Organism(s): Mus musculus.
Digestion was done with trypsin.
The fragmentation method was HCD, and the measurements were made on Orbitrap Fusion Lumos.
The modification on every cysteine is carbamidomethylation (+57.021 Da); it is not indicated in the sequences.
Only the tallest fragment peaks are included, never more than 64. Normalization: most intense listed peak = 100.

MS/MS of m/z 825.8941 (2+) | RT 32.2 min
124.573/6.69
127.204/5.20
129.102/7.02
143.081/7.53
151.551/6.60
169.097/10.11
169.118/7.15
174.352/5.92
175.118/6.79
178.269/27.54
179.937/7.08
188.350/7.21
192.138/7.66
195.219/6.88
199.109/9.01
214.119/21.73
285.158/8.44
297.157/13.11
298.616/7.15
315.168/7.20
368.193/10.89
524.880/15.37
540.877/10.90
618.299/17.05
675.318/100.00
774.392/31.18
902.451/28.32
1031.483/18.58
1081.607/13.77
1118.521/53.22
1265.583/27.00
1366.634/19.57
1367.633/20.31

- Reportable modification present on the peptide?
  No modifications to list.

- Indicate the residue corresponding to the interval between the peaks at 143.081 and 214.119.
  With a residue mass of 71.037, alanine (A) matches the gap of 71.038.

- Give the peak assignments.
  175.118 (y(1) +R), 618.299 (y(8)), 675.318 (y(9) +G), 774.392 (y(10) +V), 902.451 (y(11) +Q), 1031.483 (y(12) +E), 1118.521 (y(13) +S), 1265.583 (y(14) +F), 1366.634 (y(15) +T), 143.081 (b(2) +AA), 214.119 (b(3) +A), 285.158 (b(4) +A), 368.193 (b(5)-H2O), 315.168 (internal AAAT), 1367.633 (y(15) isotope)

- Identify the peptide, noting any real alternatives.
  AAAATFSEQVGGGSGGAGR
Assignment confidence: 99%

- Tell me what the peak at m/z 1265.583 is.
  At m/z 1265.583 the ion is y(14), which denotes the last 14 residues (FSEQVGGGSGGAGR), charge 1+.